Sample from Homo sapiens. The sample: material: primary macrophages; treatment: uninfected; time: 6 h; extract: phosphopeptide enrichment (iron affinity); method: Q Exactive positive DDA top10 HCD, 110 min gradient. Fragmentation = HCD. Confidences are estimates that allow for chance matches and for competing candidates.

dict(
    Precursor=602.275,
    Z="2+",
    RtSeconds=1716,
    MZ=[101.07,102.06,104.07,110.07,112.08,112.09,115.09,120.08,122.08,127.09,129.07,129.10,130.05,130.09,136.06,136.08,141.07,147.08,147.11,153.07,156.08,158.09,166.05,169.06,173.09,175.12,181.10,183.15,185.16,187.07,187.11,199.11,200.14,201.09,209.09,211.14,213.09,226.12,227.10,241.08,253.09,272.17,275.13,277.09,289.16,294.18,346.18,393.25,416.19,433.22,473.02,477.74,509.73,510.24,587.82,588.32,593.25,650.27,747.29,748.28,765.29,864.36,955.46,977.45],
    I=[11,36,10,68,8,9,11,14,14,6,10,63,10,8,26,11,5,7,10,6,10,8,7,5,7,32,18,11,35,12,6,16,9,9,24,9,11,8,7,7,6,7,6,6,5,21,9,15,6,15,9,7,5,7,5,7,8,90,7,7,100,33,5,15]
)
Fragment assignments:
102.06: a1
112.09: Imm-R-NH3
158.09: y1-NH3
175.12: y1
183.15: internal PL-CO
199.11: a2
209.09: b2-H2O
211.14: internal PL
227.10: b2
289.16: y3
346.18: y4
416.19: y5-NH3
433.22: y5
593.25: y6
650.27: y7
747.29: y8-H2O
765.29: y8
864.36: y9
977.45: y10
Peptide call: EPLVDGC[Carbamidomethyl]SGGGR
Reliability: near certain, 99%
Backbone bonds with an ion: 9 of 11
Protein: Endoplasmic reticulum metallopeptidase 1 (ERMP1, Q7Z2K6)
Protein's organism: Homo sapiens
Order not shown by the fragments: E1-P2